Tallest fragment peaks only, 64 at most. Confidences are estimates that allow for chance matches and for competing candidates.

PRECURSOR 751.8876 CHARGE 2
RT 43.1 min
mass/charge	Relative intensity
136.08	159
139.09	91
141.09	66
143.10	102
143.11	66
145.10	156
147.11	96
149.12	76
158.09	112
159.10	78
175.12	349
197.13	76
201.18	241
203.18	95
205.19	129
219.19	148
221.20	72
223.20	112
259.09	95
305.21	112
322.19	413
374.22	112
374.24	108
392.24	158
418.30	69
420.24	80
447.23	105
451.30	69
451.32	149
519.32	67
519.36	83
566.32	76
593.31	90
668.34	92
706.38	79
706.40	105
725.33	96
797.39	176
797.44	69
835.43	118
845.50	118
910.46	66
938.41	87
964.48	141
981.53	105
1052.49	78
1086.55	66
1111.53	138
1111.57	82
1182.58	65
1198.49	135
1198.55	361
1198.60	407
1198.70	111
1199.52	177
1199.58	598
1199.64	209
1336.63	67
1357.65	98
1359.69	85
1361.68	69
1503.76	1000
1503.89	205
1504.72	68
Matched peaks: 175.12: y(1) +R; 322.19: y(2) +F; 593.31: y(5) +AAE; 706.38: y(6) +I; 835.43: y(7) +E; 964.48: y(8) +E; 1111.53: y(9) +F; 392.24: b(1) +(itraq8)-S; 797.39: b(4) +FEE; 981.53: b(6) +IA; 158.09: y(1)-NH3
Best candidate: (itraq8)-SFEEIAAEFR 0.99
Modifications: an iTRAQ 8-plex tag on the N-terminus
Molecular formula: C61[13C]7H103N16[15N]O21
Intensity explained: 20%
Neutral mass: 1501.761 Da

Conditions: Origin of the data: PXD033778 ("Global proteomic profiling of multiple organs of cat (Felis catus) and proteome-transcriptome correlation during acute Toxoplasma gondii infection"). Species of origin: Felis catus. Conditions of this sample: time: 7 days post-infection. For digestion, trypsin was used. The experiment used TripleTOF 5600 as its mass spectrometer.